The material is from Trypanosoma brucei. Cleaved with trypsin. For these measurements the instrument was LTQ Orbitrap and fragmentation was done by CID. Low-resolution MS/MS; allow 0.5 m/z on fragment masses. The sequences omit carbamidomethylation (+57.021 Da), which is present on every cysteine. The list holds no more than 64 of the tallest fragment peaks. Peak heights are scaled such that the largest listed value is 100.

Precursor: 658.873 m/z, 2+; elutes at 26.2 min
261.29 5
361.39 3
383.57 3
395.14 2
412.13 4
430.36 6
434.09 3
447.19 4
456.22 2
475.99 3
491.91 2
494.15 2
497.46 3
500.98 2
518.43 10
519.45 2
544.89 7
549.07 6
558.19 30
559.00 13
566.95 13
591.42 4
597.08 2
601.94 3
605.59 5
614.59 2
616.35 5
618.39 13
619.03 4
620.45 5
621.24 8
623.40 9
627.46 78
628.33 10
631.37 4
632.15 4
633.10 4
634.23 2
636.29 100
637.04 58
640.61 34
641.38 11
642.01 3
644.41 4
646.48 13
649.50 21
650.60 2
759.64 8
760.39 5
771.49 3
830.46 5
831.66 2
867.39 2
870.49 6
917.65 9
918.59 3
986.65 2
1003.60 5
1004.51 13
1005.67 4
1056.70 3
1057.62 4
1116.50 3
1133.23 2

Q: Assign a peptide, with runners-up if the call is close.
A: ALQSSAIKAWGGK, 99%

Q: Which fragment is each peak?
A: 261.29 -> y3, 447.19 -> y4, 518.43 -> y5, 519.45 -> y5 M+1, 558.19 -> b6, 559.00 -> b6 M+1, 566.95 -> y11++, 623.40 -> y12++, 646.48 -> y6, 759.64 -> y7, 830.46 -> y8, 831.66 -> y8 M+1, 870.49 -> b9, 917.65 -> y9, 918.59 -> y9 M+1, 986.65 -> y10-H2O, 1004.51 -> y10, 1005.67 -> y10 M+1, 1056.70 -> b10

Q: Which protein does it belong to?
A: Fructose-bisphosphate aldolase (Tb10.70.1370, Q38B42), residues 315 to 327.

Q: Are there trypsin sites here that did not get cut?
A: 1 missed, following K8.

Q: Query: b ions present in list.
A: b6, b9 and b10.